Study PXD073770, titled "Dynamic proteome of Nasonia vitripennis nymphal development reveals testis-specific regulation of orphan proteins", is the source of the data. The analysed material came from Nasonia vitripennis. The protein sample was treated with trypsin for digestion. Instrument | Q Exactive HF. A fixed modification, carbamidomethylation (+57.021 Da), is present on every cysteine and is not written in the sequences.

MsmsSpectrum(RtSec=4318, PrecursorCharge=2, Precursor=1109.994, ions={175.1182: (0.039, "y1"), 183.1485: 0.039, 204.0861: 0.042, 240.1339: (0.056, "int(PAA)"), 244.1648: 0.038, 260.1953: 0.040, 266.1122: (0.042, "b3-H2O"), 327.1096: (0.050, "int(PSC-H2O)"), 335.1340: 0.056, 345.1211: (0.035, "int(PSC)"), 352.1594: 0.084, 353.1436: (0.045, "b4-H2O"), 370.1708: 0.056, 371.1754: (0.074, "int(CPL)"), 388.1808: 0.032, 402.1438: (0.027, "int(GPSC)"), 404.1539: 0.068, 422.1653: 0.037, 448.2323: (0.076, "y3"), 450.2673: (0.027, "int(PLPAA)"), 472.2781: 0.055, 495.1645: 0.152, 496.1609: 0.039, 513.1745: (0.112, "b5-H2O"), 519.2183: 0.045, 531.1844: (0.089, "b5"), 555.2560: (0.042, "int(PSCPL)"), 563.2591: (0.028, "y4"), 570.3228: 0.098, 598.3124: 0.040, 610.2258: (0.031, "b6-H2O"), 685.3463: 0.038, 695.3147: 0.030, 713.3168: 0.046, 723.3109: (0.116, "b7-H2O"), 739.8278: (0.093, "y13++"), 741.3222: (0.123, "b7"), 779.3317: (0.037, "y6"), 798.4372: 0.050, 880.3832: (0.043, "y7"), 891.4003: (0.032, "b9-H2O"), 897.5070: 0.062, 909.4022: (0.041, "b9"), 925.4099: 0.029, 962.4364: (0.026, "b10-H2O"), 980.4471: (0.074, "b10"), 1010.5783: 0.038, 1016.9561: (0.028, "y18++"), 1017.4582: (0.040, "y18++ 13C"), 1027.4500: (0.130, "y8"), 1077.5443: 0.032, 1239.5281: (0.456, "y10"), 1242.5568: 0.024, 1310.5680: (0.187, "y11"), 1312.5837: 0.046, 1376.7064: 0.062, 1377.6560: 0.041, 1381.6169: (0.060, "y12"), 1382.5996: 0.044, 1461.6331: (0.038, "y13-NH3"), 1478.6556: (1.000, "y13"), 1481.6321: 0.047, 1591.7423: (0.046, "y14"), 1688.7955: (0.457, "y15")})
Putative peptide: EGPSCPLPAAPDFTSEDCLR
Match confidence: very high
Mods: only the fixed ones | Formula: C93H143N25O34S2 | Theoretical neutral mass: 2217.9671 Da | Explained intensity: 72% | Cleavages seen: 13 of 19 | Protein: Carboxylic ester hydrolase (A0A7M7Q8N1) | Location: 83-102 | Taxon: Nasonia vitripennis | Observed mass: 2217.973 Da | Order taken from the database: E1-G2, P3-C5, P11-D12, S15-E16, C18-L19